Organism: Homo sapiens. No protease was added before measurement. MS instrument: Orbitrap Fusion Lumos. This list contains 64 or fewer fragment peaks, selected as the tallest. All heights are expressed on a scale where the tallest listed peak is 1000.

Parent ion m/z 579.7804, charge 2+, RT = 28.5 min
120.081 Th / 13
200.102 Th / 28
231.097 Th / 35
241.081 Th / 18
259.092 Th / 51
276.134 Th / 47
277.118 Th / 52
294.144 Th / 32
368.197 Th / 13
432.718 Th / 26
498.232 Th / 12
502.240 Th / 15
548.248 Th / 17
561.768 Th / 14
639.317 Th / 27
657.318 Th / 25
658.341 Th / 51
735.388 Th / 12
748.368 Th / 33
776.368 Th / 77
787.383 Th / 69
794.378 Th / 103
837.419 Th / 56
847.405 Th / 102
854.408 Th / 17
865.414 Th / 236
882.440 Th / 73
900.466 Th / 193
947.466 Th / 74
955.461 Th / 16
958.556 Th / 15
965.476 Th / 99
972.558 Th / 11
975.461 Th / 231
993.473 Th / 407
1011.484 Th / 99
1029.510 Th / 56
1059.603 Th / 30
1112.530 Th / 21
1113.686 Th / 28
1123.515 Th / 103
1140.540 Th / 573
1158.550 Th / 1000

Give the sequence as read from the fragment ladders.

A neutral mass of 1157.546 Da follows from the precursor at m/z 579.7804 with charge 2+.

Here is the y series, read from the C-terminus and starting from water plus a proton (19.018):
y2 294.144: +275.126 = a gap that may be F + Q, or K + M(+15.99) (this step gives no order)
y4 502.240: +208.096 = a gap that may be A + H (this step gives no order)
y5 658.341: +156.101 = R
y6 787.383: +129.042 = E
y7 900.466: +113.083 = L/I
y8 1029.510: +129.044 = E
Going from the last y ion to the whole peptide (MH+): 129.04 = E

Starting from a proton (1.007), the b series reads from the N-terminus:
b2 259.092: +258.085 = possibly E + E
b? 657.318: +398.226 = an unassigned stretch
b? 794.378: +137.060 = H
b? 865.414: +71.036 = A
b? 993.473: +128.059 = Q
Remaining mass between the last b ion and MH+ - H2O: 147.07 = F

The spectrum is assigned to EELERHAQF, calculated mass 1157.547 Da. The steps do not tell L from I, so the letters chosen there are not shown by the ladders.

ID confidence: 99%
Peak labels: 120.08 (imm(F)), 200.10 (int. AQ), 231.10 (a2), 241.08 (b2-H2O), 259.09 (b2), 276.13 (y2-H2O), 277.12 (y2-NH3), 294.14 (y2), 502.24 (y4), 657.32 (b5), 658.34 (y5), 776.37 (b6-H2O), 787.38 (y6), 794.38 (b6), 837.42 (a7), 847.41 (b7-H2O), 865.41 (b7), 900.47 (y7), 965.48 (a8), 975.46 (b8-H2O), 993.47 (b8), 1029.51 (y8), 1158.55 (parent)